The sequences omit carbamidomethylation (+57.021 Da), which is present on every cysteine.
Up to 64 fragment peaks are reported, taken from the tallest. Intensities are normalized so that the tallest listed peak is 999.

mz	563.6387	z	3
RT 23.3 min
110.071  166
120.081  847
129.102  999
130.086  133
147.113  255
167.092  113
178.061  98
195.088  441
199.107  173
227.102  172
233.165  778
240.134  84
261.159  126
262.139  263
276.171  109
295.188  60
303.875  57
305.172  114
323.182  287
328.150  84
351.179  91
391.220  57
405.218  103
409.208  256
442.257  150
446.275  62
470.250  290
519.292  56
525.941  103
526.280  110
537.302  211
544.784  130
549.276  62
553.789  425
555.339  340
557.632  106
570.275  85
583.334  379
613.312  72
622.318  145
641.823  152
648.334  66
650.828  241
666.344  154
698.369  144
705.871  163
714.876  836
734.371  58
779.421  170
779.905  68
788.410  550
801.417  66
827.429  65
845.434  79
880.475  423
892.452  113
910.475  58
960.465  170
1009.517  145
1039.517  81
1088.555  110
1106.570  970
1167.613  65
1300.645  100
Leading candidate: LFKGHPETLEKFDK
Assignment confidence: 99%
Formula: C79H121N19O22
Theoretical neutral mass: 1687.8934 Da
Error: +0.5 ppm
Explained intensity: 89%
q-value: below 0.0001
Measured neutral mass: 1687.894 Da
Peaks accounted for:
  110.071 imm. H
  120.081 imm. F
  129.102 y1-H2O
  130.086 y1-NH3
  147.113 y1
  167.092 internal-GH-CO
  195.088 internal-GH
  199.107 internal-PE-CO
  227.102 internal-PE
  233.165 a2
  261.159 b2
  262.139 y2
  276.171 internal-FK
  323.182 internal-KGH
  328.150 internal-PET
  405.218 b7++
  409.208 y3
  446.275 b4
  470.250 internal-FKGH
  519.292 y4-H2O
  525.941 y13+++
  526.280 y13+++ M+1
  537.302 y4
  544.784 y9-H2O++
  553.789 y9++
  555.339 a5
  557.632 precursor-H2O+++
  570.275 internal-PETLE
  583.334 b5
  613.312 y10-H2O++
  622.318 y10++
  641.823 y11-H2O++
  648.334 y5-H2O
  650.828 y11++
  666.344 y5
  698.369 internal-PETLEK
  705.871 b12-NH3++
  714.876 y12++
  779.421 y6
  788.410 y13++
  880.475 y7
  910.475 b8
  1009.517 y8
  1088.555 y9-H2O
  1106.570 y9
  1300.645 y11

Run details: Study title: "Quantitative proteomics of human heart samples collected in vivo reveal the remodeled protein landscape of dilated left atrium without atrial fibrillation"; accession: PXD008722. The origin of the sample is Homo sapiens. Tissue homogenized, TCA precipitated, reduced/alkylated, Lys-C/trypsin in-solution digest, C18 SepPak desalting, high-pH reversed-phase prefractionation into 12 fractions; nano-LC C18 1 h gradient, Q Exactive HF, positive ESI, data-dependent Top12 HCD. Conditions of this sample: material: right atrium biopsy; clinical group: mitral valve regurgitation; fraction: 5. The digestion used trypsin. Spectra were acquired by HCD fragmentation.